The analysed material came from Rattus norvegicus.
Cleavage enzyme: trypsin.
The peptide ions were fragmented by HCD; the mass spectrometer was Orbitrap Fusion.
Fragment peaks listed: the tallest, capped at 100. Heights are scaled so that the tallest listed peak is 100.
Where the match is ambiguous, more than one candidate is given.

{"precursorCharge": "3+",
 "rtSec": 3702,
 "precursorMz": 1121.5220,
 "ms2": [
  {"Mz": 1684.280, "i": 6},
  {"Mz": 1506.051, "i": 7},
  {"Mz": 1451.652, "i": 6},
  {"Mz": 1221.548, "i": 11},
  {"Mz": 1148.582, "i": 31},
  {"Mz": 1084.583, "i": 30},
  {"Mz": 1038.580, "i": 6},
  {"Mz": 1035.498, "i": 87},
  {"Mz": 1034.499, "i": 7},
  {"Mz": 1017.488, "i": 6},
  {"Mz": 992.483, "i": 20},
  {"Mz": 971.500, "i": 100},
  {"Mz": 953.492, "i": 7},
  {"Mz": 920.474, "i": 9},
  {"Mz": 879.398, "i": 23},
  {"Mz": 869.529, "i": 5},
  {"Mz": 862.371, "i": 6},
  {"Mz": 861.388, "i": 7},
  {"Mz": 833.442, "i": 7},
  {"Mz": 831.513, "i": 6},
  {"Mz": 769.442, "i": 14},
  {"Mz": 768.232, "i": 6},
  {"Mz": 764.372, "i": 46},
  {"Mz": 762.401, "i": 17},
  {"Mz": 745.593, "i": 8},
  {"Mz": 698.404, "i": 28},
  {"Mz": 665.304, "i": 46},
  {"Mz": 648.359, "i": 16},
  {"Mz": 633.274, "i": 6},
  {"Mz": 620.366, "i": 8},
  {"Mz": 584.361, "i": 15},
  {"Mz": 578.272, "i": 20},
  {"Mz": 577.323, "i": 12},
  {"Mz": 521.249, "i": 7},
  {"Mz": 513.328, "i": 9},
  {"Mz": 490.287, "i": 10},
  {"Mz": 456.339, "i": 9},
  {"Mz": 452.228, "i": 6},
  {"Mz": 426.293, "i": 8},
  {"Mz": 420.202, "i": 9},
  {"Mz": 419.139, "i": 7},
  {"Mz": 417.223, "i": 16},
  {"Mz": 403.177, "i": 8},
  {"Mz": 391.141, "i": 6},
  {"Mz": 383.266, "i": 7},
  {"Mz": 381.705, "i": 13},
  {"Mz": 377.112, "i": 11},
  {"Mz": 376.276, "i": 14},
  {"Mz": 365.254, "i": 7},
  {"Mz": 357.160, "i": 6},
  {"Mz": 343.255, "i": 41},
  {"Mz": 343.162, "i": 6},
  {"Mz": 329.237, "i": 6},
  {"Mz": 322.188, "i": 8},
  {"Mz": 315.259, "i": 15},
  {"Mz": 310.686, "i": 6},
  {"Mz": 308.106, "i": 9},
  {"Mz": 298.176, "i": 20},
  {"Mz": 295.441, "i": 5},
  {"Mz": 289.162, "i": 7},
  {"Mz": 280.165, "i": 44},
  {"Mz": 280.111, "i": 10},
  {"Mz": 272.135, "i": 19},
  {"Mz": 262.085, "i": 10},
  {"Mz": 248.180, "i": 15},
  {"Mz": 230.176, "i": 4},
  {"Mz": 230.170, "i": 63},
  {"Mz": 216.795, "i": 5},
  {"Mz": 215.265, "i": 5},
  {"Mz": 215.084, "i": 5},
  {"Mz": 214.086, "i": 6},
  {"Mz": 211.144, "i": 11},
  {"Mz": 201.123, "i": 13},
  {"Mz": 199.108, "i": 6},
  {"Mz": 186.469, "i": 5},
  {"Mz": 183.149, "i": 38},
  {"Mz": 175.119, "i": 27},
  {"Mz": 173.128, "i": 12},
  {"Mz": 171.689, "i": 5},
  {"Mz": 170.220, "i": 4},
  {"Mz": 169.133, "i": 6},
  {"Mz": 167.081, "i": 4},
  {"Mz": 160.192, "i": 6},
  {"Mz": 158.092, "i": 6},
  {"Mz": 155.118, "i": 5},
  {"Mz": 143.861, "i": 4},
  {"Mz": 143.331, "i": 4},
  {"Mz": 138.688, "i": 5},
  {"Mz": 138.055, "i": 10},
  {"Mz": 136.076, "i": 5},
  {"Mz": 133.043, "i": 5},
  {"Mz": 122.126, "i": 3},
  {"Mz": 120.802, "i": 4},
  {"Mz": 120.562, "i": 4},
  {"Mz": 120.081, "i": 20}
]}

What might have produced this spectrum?
* (tmt)-LM(ox)SANASDLPLSIEC(cam)FM(ox)NDIDVSGTMNR 0.99

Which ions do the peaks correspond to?
mz,ion
971.500,b8-CH4SO
1035.498,b8
230.170,whole tag
665.304,y6
764.372,y7
280.165,int PLS-H2O
343.255,b1
183.149,int LP-CO
1148.582,b9
1084.583,b9-CH4SO
698.404,b5-CH4SO
175.119,y1
879.398,y8
298.176,int PLS
578.272,y5
992.483,y9
120.081,imm F
272.135,y2-NH3
762.401,b5
648.359,b4
315.259,a1
584.361,b4-CH4SO
769.442,b6-CH4SO
201.123,int LS
173.128,int LS-CO
577.323,b3
1221.548,y11
211.144,int LP
377.112,int M(ox)ND
490.287,b2
262.085,int M(ox)N
280.111,int C(cam)F-CO
920.474,b7
513.328,b3-CH4SO
420.202,y3
308.106,int C(cam)F
403.177,y3-NH3
620.366,a4
426.293,b2-CH4SO
521.249,y4
861.388,y8-H2O
833.442,b6
289.162,y2
1017.488,b8-H2O
1451.652,y13-CH4SO
862.371,y8-NH3
343.162,int NDI
158.092,y1-NH3
133.043,imm C(cam)

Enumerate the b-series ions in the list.
b1, b2, b3, b4, b5, b6, b7, b8 and b9.